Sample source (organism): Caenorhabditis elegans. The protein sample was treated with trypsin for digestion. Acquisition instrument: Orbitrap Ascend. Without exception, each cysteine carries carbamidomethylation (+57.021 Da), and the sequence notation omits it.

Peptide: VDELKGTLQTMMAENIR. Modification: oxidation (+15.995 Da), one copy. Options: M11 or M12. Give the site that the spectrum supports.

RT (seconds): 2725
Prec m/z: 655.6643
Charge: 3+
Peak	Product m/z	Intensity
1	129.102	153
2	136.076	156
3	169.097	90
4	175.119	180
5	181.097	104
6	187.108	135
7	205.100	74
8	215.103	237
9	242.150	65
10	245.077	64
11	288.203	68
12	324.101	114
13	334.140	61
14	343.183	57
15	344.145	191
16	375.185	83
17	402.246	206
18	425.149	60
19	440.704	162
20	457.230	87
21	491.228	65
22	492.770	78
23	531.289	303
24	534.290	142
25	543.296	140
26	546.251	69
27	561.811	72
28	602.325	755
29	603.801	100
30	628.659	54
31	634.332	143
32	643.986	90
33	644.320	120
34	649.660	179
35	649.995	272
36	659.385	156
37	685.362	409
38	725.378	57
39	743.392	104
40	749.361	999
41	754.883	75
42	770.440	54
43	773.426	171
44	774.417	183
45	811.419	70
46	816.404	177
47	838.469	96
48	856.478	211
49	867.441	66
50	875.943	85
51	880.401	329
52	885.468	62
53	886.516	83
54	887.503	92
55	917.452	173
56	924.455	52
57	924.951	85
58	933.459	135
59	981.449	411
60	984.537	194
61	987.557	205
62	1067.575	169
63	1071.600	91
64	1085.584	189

Evidence: y6²⁺ at 375.185 and y6 at 749.361. Fits M12. Does not fit M11. Modified at M12: VDELKGTLQTMM[+15.9949]AENIR.

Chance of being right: 99%
Fragment ions: 175.119 is y1 | 187.108 is a2 | 215.103 is b2 | 242.150 is int LQ | 245.077 is int DE | 288.203 is y2 | 343.183 is y6-CH4SO²⁺ | 344.145 is b3 | 375.185 is y6²⁺ | 402.246 is y3 | 440.704 is y7²⁺ | 457.230 is b4 | 491.228 is y8²⁺ | 492.770 is b9²⁺ | 531.289 is y4 | 534.290 is b10-H2O²⁺ | 543.296 is b10²⁺ | 546.251 is y9-H2O²⁺ | 602.325 is y5 | 634.332 is precursor-CH4SO³⁺ | 649.660 is precursor-H2O³⁺ | 649.995 is precursor-NH3³⁺ | 685.362 is y6-CH4SO | 725.378 is b7-H2O | 743.392 is b7 | 749.361 is y6 | 754.883 is y13²⁺ | 811.419 is y14²⁺ | 816.404 is y7-CH4SO | 838.469 is b8-H2O | 856.478 is b8 | 875.943 is y15²⁺ | 880.401 is y7 | 917.452 is y8-CH4SO | 924.455 is y16-H2O²⁺ | 924.951 is y16-NH3²⁺ | 933.459 is y16²⁺ | 981.449 is y8 | 984.537 is b9 | 1067.575 is b10-H2O | 1085.584 is b10